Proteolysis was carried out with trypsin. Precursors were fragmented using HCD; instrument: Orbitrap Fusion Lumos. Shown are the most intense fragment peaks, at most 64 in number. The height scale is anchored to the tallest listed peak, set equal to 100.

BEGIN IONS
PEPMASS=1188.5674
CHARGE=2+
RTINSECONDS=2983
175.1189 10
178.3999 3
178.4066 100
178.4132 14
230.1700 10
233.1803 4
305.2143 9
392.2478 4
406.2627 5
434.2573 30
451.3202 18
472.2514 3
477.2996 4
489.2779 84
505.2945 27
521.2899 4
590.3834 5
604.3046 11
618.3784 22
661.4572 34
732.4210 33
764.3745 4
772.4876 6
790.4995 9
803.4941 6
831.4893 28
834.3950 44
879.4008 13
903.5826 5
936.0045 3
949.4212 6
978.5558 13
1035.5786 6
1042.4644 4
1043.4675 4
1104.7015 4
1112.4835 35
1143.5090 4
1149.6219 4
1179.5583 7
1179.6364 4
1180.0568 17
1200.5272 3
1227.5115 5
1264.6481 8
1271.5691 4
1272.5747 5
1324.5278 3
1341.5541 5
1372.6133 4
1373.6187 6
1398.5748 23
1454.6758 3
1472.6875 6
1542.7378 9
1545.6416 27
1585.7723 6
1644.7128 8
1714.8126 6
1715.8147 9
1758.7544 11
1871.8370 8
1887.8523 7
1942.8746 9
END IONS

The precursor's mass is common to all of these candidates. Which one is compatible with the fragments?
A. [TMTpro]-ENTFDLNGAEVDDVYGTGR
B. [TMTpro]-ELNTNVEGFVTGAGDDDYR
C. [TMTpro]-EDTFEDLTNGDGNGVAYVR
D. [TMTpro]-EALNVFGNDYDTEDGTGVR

D, namely [TMTpro]-EALNVFGNDYDTEDGTGVR. Looking at matched b and y ions, we get 3 for A, 3 for B, 3 for C and 25 for D.

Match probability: 99%
Peak identities: 175.1189 (y1), 489.2779 (y5), 604.3046 (y6), 834.3950 (y8), 949.4212 (y9), 1112.4835 (y10), 1227.5115 (y11), 1341.5541 (y12), 1398.5748 (y13), 1545.6416 (y14), 1644.7128 (y15), 1758.7544 (y16), 1871.8370 (y17), 1942.8746 (y18), 434.2573 (b1), 505.2945 (b2), 618.3784 (b3), 732.4210 (b4), 831.4893 (b5), 978.5558 (b6), 1035.5786 (b7), 1149.6219 (b8), 1264.6481 (b9), 1542.7378 (b11), 1887.8523 (b14), 472.2514 (y5-NH3), 1324.5278 (y12-NH3), 406.2627 (a1), 477.2996 (a2), 590.3834 (a3), 803.4941 (a5), 1179.5583 (prec-H2O(2+)), 1180.0568 (prec-NH3(2+)), 305.2143 (tag ion)
Likely also present: [TMTpro]-SEGGEDYTGATVIEPLK[TMTpro], 2+, precursor 1187.63. Ions: 451.3202 (y1), 521.2899 (b2), 661.4572 (y3), 764.3745 (b5), 790.4995 (y4), 879.4008 (b6), 903.5826 (y5), 1042.4644 (b7), 1143.5090 (b8), 1200.5272 (b9), 1271.5691 (b10), 1372.6133 (b11)